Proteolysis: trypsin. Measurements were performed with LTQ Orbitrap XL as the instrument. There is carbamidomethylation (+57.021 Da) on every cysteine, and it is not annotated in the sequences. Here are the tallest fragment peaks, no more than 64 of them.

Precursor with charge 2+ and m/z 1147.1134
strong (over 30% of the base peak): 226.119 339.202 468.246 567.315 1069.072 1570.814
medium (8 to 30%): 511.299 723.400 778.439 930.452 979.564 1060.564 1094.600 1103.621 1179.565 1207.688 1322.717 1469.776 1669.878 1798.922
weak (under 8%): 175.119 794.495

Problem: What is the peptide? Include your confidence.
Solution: GVPQIEVTFDIDANGILHVGAK
Certainty: confident

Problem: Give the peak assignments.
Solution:
  511.299 y5+
  794.495 y8+ +GIL
  979.564 y10+ +AN
  1094.600 y11+ +D
  1207.688 y12+ +I
  1322.717 y13+ +D
  1469.776 y14+ +F
  1570.814 y15+ +T
  1669.878 y16+ +V
  1798.922 y17+ +E
  1069.072 y20++ +PQI
  723.400 b7+
  1060.564 y20-NH3++
  226.119 internal PQ
  339.202 internal PQI
  468.246 internal PQIE
  567.315 internal PQIEV

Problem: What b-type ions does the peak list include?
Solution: b7.